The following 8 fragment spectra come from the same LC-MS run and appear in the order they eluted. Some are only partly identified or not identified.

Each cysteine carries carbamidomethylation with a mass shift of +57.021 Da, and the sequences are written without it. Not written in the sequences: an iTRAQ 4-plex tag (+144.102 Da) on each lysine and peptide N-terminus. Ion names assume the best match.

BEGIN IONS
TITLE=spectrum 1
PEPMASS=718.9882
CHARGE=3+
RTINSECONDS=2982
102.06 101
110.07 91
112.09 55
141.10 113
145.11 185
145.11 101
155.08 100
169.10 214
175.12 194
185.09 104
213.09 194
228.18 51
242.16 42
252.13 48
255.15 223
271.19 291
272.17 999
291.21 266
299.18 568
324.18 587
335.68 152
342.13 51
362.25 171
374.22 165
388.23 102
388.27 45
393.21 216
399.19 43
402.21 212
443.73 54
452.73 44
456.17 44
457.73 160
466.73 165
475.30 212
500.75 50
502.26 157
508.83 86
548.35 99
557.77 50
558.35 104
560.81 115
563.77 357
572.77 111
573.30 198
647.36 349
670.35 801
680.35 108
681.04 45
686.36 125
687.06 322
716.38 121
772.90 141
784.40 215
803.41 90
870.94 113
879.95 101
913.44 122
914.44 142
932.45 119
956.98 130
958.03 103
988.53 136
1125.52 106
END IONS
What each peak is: 175.12: y1 +R, 272.17: y2 +P, 502.26: y4 +TE, 573.30: y5 +A, 670.35: y6 +P, 335.68: y6^2+, 784.40: y7 +N, 913.44: y8 +E, 1125.52: y10 +PD, 647.36: b3 +DKD, 324.18: b3^2+, 255.15: y2-NH3, 716.38: b4-H2O, 803.41: b5-H3PO4, 402.21: b5-H3PO4^2+, 932.45: b6-H3PO4, 466.73: b6-H3PO4^2+, 572.77: b8-H3PO4^2+, 141.10: internal PA-CO, 169.10: internal PA, 185.09: internal PD-CO, 213.09: internal PD, 342.13: internal EPD, 388.23: internal KD, 399.19: internal PATE, 456.17: internal PDEN, 102.06: imm E, 112.09: imm R-NH3, 145.11: tag ion
Possible peptides:
1) DKDSS[Phospho]EPDENPATEPR, likely, 70%
2) DKDS[Phospho]SEPDENPATEPR, long shot, 30%
Protein's organism: Mus musculus

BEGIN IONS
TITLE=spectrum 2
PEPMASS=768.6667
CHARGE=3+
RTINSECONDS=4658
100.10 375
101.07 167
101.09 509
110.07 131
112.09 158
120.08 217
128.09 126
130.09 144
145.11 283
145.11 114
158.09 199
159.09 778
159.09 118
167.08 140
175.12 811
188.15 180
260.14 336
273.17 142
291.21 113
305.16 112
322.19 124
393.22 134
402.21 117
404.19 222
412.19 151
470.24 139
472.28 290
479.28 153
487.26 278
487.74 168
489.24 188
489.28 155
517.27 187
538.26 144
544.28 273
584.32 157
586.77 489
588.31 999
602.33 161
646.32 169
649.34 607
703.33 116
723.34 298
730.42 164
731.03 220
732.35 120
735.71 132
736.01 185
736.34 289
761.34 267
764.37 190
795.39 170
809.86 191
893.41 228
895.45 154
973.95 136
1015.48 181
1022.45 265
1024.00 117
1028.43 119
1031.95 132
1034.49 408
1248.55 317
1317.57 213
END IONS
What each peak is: 175.12: y1 +R, 487.26: y4 +PSQ, 588.31: y5 +T, 703.33: y6 +D, 1034.49: y9 +PSF, 260.14: b1 +D, 404.19: b3 +SG, 517.27: b4 +L, 646.32: b5 +E, 761.34: b6 +D, 487.74: b8^2+ +GR, 158.09: y1-NH3, 470.24: y4-NH3, 723.34: y13-H3PO4^2+, 973.95: y18-H3PO4^2+, 586.77: b10-H3PO4^2+, 809.86: b14-H3PO4^2+, 489.28: a4, 736.01: p-H3PO4^3+, 101.07: imm Q, 112.09: imm R-NH3, 120.08: imm F, 145.11: tag ion
Possible peptides:
1) DSGLEDGRES[Phospho]PSFDTPSQR, near certain, 99%
Share of listed intensity explained: 44%; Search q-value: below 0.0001; Protein's organism: Mus musculus

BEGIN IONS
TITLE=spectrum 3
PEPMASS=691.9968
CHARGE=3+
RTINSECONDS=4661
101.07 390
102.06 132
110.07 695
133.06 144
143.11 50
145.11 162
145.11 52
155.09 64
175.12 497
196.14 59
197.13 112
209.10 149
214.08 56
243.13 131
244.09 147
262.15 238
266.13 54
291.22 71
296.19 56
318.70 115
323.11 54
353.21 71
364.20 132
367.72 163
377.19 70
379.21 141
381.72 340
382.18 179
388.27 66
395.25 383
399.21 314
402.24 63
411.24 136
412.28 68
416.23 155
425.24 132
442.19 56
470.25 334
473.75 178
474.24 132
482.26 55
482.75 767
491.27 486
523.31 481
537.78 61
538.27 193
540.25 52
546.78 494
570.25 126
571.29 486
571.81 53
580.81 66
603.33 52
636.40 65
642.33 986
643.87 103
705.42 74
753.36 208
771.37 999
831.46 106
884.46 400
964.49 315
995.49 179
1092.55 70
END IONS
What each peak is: 175.12: y1 +R, 262.15: y2 +S, 399.21: y3 +H, 470.25: y4 +A, 571.29: y5 +T, 642.33: y6 +A, 771.37: y7 +E, 884.46: y8 +L, 395.25: b2 +LH, 523.31: b3 +Q, 636.40: b4 +L, 318.70: b4^2+, 382.18: y3-NH3, 753.36: y7-H2O, 377.19: y7-H2O^2+, 995.49: y9-NH3, 705.42: b5-H3PO4, 353.21: b5-H3PO4^2+, 381.72: b6-H3PO4^2+, 425.24: b7-H3PO4^2+, 964.49: b8-H3PO4, 482.75: b8-H3PO4^2+, 1092.55: b9-H3PO4, 546.78: b9-H3PO4^2+, 603.33: b10-H3PO4^2+, 209.10: internal AH, 243.13: internal LE, 244.09: internal DQ, 266.13: internal HQ, 379.21: internal HQL, 101.07: imm Q, 102.06: imm E, 110.07: imm H, 145.11: tag ion
Possible peptides:
1) LHQLS[Phospho]GSDQLEATAHSR, very likely, 95%
Share of listed intensity explained: 76%; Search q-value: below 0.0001; Protein's organism: Mus musculus

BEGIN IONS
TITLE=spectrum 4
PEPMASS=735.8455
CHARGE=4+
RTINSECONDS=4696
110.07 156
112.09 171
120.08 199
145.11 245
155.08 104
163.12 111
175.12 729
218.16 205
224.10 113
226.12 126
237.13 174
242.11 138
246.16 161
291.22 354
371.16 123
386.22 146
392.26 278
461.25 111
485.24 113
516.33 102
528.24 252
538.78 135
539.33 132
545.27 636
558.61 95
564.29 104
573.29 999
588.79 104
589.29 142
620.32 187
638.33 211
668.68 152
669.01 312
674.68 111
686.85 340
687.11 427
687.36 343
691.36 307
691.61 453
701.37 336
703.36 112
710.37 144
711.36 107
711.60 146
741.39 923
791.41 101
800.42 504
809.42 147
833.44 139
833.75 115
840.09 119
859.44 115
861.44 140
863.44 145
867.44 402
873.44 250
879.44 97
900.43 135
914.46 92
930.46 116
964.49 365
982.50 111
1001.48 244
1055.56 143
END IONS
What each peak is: 175.12: y1 +R, 545.27: y5, 741.39: y7 +PV, 246.16: b1 +T, 638.33: b5, 863.44: b7 +PQ, 538.78: b9^2+ +RG, 528.24: y5-NH3, 867.44: y9-H3PO4, 964.49: y10-H3PO4, 701.37: y14-H3PO4^2+, 800.42: y16-H3PO4^2+, 386.22: b3-H2O, 620.32: b5-H2O, 573.29: b10-H3PO4^2+, 218.16: a1, 155.08: internal PG, 224.10: internal PGS-H2O, 226.12: internal PQ, 242.11: internal PGS, 371.16: internal PGSE, 112.09: imm R-NH3, 120.08: imm F, 145.11: tag ion
Possible peptides:
1) TGTFSPQRGS[Phospho]PTPSPRPGS[Phospho]PVPGSER, likely, 65%
2) TGTFSPQRGS[Phospho]PT[Phospho]PSPRPGSPVPGSER, long shot, 15%
3) TGTFSPQRGS[Phospho]PTPS[Phospho]PRPGSPVPGSER, long shot, 10%
Protein's organism: Mus musculus

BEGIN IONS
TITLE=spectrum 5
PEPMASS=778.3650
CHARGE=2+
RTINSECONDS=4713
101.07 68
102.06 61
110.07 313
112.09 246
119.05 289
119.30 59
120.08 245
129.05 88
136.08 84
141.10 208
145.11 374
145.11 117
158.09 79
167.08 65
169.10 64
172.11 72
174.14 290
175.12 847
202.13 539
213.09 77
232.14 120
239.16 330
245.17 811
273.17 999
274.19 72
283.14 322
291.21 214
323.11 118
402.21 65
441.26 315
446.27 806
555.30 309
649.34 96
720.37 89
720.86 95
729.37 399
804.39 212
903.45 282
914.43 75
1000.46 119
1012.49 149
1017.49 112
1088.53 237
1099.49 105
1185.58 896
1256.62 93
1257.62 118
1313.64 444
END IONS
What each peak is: 175.12: y1 +R, 232.14: y2 +G, 446.27: y4 +LT, 202.13: b1 +G, 273.17: b2 +A, 441.26: b4 +PA, 555.30: b5 +N, 158.09: y1-NH3, 804.39: y8-H3PO4, 903.45: y9-H3PO4, 1017.49: y10-H3PO4, 1088.53: y11-H3PO4, 1185.58: y12-H3PO4, 1256.62: y13-H3PO4, 1012.49: b10-H3PO4, 174.14: a1, 245.17: a2, 729.37: p-H3PO4^2+, 141.10: internal AP-CO, 169.10: internal AP, 283.14: internal PAN, 112.09: imm R-NH3, 145.11: tag ion, 1257.62: y13-H3PO4 isotope
Possible peptides:
1) GAPANVS[Phospho]SSDLTGR, toss-up, 45%
2) GAPANVSS[Phospho]SDLTGR, long shot, 30%
3) GAPANVSSS[Phospho]DLTGR, long shot, 25%

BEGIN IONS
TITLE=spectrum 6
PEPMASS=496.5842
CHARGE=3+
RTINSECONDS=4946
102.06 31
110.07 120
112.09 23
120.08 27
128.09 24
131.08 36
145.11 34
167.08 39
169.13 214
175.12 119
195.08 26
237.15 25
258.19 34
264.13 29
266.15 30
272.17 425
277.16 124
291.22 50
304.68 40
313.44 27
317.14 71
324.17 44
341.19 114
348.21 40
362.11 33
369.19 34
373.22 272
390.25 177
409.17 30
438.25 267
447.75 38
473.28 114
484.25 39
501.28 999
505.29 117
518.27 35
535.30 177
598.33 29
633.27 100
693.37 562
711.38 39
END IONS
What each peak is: 175.12: y1 +R, 272.17: y2 +P, 633.27: y5 +PPS[Phospho], 317.14: y5^2+, 258.19: b1 +L, 373.22: b2 +D, 501.28: b3 +Q, 598.33: b4 +P, 341.19: y3-H3PO4, 438.25: y4-H3PO4, 535.30: y5-H3PO4, 693.37: y7-H3PO4, 484.25: b3-NH3, 473.28: a3, 266.15: internal APP, 362.11: internal PPS[Phospho], 112.09: imm R-NH3, 145.11: tag ion
Possible peptides:
1) LDQPVSAPPS[Phospho]PR, near certain, 99%
Share of listed intensity explained: 72%; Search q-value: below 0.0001; Protein's organism: Mus musculus

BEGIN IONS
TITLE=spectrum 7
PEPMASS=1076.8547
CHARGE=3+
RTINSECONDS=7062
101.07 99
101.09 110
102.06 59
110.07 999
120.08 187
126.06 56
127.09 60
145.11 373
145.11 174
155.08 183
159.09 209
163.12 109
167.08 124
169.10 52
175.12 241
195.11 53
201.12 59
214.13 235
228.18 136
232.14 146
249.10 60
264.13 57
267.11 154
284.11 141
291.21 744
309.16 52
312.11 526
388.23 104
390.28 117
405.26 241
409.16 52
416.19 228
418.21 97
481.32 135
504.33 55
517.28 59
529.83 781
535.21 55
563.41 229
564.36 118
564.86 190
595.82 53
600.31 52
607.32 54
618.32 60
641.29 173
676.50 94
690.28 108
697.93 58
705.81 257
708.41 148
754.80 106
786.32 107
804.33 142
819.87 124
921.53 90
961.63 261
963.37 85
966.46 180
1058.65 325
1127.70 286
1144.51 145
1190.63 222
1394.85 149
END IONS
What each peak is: 291.21: y1 +K, 563.41: y2 +K, 676.50: y3 +L, 961.63: y6 +PST, 481.32: y6^2+, 312.11: b1 +S[Phospho], 409.16: b2 +P, 690.28: b12^2+, 754.80: b13^2+ +E, 804.33: b14^2+ +V, 1127.70: y8-H3PO4, 564.36: y8-H3PO4^2+, 1394.85: y11-H3PO4, 697.93: y11-H3PO4^2+, 535.21: b4-H2O, 1144.51: b11-H3PO4, 641.29: b12-H3PO4^2+, 705.81: b13-H3PO4^2+, 819.87: b15-H3PO4^2+, 284.11: a1, 127.09: internal PG-CO, 155.08: internal PG, 249.10: internal HE-H2O, 267.11: internal HE, 101.07: imm Q, 102.06: imm E, 110.07: imm H, 159.09: imm W, 145.11: tag ion
Possible peptides:
1) S[Phospho]PGSGSQSSGWHEVEPGLPS[Phospho]PSTLKK, very likely, 90%
Share of listed intensity explained: 55%; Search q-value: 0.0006; Protein's organism: Mus musculus

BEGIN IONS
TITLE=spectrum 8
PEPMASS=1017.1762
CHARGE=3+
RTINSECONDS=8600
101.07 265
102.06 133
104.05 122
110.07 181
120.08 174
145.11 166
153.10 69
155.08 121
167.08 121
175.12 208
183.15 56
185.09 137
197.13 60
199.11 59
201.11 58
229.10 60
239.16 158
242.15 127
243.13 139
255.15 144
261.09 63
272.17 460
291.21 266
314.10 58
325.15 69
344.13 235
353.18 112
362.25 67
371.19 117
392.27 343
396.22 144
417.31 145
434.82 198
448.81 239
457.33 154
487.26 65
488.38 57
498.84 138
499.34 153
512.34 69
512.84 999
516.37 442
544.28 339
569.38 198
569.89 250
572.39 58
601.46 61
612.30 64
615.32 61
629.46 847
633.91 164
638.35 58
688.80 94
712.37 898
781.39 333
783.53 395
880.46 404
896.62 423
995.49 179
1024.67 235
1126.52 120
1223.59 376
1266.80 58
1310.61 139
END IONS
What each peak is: 175.12: y1 +R, 272.17: y2 +P, 487.26: y4 +SQ, 544.28: y5 +G, 615.32: y6 +A, 712.37: y7 +P, 417.31: b1 +K, 516.37: b2 +V, 629.46: b3 +L, 783.53: b5 +PG, 392.27: b5^2+, 896.62: b6 +I, 448.81: b6^2+, 1024.67: b7 +Q, 512.84: b7^2+, 569.38: b8^2+ +L, 1266.80: b9 +E, 633.91: b9^2+, 255.15: y2-NH3, 781.39: y8-H3PO4, 880.46: y9-H3PO4, 995.49: y10-H3PO4, 1126.52: y11-H3PO4, 1223.59: y12-H3PO4, 612.30: y12-H3PO4^2+, 1310.61: y13-H3PO4, 499.34: b2-NH3, 488.38: a2, 601.46: a3, 155.08: internal PG, 167.08: internal SP-H2O, 185.09: internal SP, 201.11: internal PM-CO, 229.10: internal PM, 242.15: internal IQ, 243.13: internal LE, 261.09: internal EM, 344.13: internal PMD, 353.18: internal QLE-H2O, 371.19: internal QLE, 396.22: internal PGIQ, 638.35: internal PGIQLE, 101.07: imm Q, 102.06: imm E, 104.05: imm M, 145.11: tag ion, 569.89: b8^2+ isotope
Possible peptides:
1) KVLPGIQLEMEDSPMDVS[Phospho]PAGSQPR, near certain, 99%
Share of listed intensity explained: 85%; Protein's organism: Mus musculus

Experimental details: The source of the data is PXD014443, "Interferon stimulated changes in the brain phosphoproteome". The sample derives from Mus musculus. The study asks how type I interferon (IFN-α) changes protein phosphorylation in the brain. Primary mouse microglia and astrocytes were treated with IFN-α for 0, 5, 15 and 30 min, and cerebella of transgenic GIFN39 mice with brain-targeted IFN-α production were compared with wild-type mice. Conditions were multiplexed with isobaric labels, and peptides were split into phospho-enriched and non-phosphorylated populations with HILIC fractionation. Sample details: material: primary astrocytes; extract: singly phosphorylated peptides; fraction: 2. The digesting enzyme was trypsin. Instrument: Q Exactive.